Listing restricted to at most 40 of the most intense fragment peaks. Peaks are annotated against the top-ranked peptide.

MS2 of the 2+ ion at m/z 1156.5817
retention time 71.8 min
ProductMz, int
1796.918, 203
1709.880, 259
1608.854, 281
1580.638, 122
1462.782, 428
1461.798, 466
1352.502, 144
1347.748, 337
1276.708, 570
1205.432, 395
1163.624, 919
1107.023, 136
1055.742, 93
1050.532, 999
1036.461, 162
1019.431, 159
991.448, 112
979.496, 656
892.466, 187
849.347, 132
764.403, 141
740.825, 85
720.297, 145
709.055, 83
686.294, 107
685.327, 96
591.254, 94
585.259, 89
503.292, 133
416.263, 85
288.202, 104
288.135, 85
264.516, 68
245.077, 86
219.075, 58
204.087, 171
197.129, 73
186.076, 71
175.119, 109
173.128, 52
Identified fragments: y(1)+ +R at 175.12; y(2)+ +L at 288.20; y(3)+ +Q at 416.26; y(4)+ +S at 503.29; y(6)+ +NF at 764.40; y(7)+ +Q at 892.47; y(8)+ +S at 979.50; y(9)+ +A at 1050.53; y(10)+ +L at 1163.62; y(11)+ +I at 1276.71; y(12)+ +A at 1347.75; y(13)+ +N at 1461.80; y(14)+ +F at 1608.85; y(15)+ +T at 1709.88; y(16)+ +S at 1796.92; b(10)+ at 1036.46; b(6)-H2O+ at 585.26; b(7)-H2O+ at 686.29; b(10)-NH3+ at 1019.43; DE internal at 245.08
Proposed peptides:
* LGTDESTFNAILASQNFSQLR (99%)
PTMs: none
Elemental formula: C100H158N28O35
Calculated mass: 2311.1444 Da
Precursor error: +1.9 ppm
Bonds covered: 15 of 20
Residues the ladder does not order: L1-E5, N16-F17

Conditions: Protease: trypsin. The fragments were produced by HCD.